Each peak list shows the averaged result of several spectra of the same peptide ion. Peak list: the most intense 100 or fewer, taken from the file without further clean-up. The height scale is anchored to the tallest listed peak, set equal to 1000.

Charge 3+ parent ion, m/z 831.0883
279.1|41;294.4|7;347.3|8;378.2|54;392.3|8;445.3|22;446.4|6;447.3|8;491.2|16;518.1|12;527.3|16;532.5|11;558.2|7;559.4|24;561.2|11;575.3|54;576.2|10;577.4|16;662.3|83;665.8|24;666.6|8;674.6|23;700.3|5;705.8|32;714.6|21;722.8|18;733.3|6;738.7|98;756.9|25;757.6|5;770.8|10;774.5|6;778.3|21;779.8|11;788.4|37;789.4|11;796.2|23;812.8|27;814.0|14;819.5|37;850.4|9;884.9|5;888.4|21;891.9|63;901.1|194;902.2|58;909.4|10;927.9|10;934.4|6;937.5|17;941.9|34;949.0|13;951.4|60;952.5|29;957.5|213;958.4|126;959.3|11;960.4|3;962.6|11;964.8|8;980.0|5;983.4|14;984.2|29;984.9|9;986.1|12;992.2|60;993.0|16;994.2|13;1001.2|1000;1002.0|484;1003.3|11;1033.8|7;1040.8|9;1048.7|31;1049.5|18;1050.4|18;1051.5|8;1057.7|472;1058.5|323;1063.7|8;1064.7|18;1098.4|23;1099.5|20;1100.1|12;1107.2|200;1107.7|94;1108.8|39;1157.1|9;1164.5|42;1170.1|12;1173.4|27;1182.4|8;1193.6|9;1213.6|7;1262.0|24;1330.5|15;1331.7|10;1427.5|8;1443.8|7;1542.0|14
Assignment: YDVISIEDIIHEIYNVGSHFK [99%]
Molecular formula: C115H171N27O35; Theoretical neutral mass: 2490.2431 Da; Intensity explained: 54%; Bonds covered: 10 of 20; From protein: Large ribosomal subunit protein uL30A (rlp7, P17937); Position in protein: 182-202; Protein's organism: Schizosaccharomyces pombe; Order not fixed by the main ion series: Y1-D2, E7-I10, H11-E12, N15-V16, G17-K21
Fragment assignments: {"279.1": "b(2)", "378.2": "b(3)", "575.3": "y(5)", "576.2": "y(5) isotope", "665.8": "y(11) 2+", "714.6": "b(12) 2+", "738.7": "y(19) 3+", "788.4": "y(7)", "789.4": "y(7) isotope", "891.9": "y(15)-H2O 2+", "901.1": "y(15) 2+", "951.4": "y(8)", "952.5": "y(8) isotope", "957.5": "y(16) 2+", "992.2": "y(17)-H2O 2+", "1001.2": "y(17) 2+", "1057.7": "y(18) 2+", "1107.2": "y(19) 2+"}

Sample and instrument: The sample is from Schizosaccharomyces pombe. Fragmentation mode: CID. Fragment masses are of low resolution, good to about 0.5 m/z.